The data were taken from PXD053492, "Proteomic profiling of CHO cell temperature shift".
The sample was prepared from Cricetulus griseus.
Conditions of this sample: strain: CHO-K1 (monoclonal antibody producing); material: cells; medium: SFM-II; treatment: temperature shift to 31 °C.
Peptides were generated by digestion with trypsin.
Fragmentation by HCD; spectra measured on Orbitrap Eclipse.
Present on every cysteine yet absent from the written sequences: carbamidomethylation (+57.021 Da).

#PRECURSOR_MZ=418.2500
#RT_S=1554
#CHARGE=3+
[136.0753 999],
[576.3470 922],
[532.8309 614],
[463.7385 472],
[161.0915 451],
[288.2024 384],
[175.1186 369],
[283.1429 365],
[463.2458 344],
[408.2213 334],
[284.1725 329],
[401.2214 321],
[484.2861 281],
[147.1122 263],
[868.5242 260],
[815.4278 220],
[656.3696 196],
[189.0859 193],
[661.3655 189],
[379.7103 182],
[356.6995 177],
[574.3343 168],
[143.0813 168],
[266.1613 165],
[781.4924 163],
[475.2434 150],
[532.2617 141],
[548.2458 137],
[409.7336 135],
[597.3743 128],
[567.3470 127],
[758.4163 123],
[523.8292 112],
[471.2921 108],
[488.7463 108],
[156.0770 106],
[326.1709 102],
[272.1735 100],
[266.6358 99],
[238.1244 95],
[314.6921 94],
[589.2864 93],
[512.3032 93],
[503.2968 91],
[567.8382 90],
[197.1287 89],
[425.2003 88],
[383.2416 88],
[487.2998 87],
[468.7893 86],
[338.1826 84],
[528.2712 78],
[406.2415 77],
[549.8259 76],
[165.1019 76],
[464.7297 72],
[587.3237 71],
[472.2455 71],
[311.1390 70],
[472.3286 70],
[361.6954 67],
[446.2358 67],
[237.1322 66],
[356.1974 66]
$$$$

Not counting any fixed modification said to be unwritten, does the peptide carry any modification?
Negative.

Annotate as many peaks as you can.
147.1122 -> y1+ | 284.1725 -> y2+ | 383.2416 -> y3+ | 484.2861 -> y4+ | 597.3743 -> y5+ | 532.8309 -> y9++ | 576.3470 -> y10++ | 189.0859 -> b2+ | 446.2358 -> b4+ | 656.3696 -> b6+ | 266.1613 -> y2-H2O+ | 523.8292 -> y9-H2O++ | 567.3470 -> y10-H2O++ | 567.8382 -> y10-NH3++ | 161.0915 -> a2+ | 338.1826 -> int TVH

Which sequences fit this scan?
TSTRPIITVHK 99%

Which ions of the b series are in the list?
b2, b4 and b6.

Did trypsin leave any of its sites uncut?
It has none.

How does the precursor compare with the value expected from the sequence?
-1.4 ppm, based on a calculated m/z of 418.2506.